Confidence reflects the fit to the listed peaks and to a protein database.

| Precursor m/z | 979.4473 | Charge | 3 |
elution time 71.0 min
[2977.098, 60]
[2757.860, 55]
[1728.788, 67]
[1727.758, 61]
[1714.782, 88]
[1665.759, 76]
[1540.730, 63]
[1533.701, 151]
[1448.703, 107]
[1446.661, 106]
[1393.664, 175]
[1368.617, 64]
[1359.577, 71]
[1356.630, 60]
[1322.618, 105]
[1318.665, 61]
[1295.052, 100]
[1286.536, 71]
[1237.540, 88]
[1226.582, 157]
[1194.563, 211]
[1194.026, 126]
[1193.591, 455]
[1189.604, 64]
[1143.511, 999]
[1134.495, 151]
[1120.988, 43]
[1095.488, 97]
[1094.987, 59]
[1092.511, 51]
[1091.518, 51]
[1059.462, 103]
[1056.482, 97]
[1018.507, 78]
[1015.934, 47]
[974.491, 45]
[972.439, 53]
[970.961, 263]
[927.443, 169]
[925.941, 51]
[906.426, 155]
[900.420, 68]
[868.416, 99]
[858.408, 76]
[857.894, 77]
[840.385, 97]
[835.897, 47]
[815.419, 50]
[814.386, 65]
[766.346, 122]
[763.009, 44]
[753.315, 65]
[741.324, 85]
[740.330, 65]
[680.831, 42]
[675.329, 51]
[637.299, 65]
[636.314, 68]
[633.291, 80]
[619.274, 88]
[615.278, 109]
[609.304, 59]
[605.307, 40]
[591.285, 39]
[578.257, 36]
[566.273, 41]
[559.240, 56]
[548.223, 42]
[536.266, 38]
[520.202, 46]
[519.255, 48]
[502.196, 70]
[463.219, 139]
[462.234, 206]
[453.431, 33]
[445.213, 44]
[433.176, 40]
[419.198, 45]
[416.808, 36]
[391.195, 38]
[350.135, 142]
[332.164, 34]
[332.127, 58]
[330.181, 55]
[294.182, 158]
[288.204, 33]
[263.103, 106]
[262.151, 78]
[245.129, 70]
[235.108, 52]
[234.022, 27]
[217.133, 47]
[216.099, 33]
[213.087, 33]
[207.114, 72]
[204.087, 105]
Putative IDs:
1) LSFDSTPASSTDGHSGYGLESGFC(cam)TISR (99%)
Elemental formula: C124H186N34O47S | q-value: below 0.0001 | Precursor neutral mass: 2935.320 Da
Marked peaks:
m/z 1143.511: y22^2+
m/z 927.443: y8
m/z 1226.582: y11
m/z 906.426: b9
m/z 1533.701: y14
m/z 1134.495: y22-H2O^2+
m/z 350.135: internal SFD
m/z 463.219: b4
m/z 1194.026: y23^2+
m/z 766.346: y6-NH3
m/z 1446.661: y13
m/z 263.103: internal FD
m/z 1059.462: y20^2+
m/z 1295.052: y25^2+
m/z 1056.482: y9
m/z 1095.488: y21^2+ isotope
m/z 1237.540: y24^2+
m/z 633.291: b6-H2O
m/z 262.151: y2
m/z 207.114: internal SF-CO
m/z 1359.577: y26-H2O^2+
m/z 1286.536: y25-NH3^2+
m/z 245.129: y2-NH3
m/z 636.314: y5
m/z 1368.617: y26^2+
m/z 1727.758: y16
m/z 1094.987: y21^2+
m/z 332.127: internal SFD-H2O
m/z 559.240: internal PASSTD
m/z 330.181: b3-H2O
m/z 972.439: y18^2+
m/z 235.108: internal SF
m/z 1015.934: y19^2+
m/z 835.897: y15^2+
m/z 445.213: b4-H2O
m/z 391.195: internal GYGL

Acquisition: The sample analysed here came from Mus musculus. The study tests a simple gas-curtain device (NanoBlow) that keeps contaminant ions out of the mass spectrometer inlet during nanoLC-MS. A mouse brain tryptic digest was injected repeatedly at two peptide loads to follow contaminant build-up and peptide identifications over many injections. Sample details: material: brain tryptic digest; dose: 100 ng peptide injected. The proteins were cleaved with trypsin. Precursors were fragmented using HCD; instrument: Q Exactive.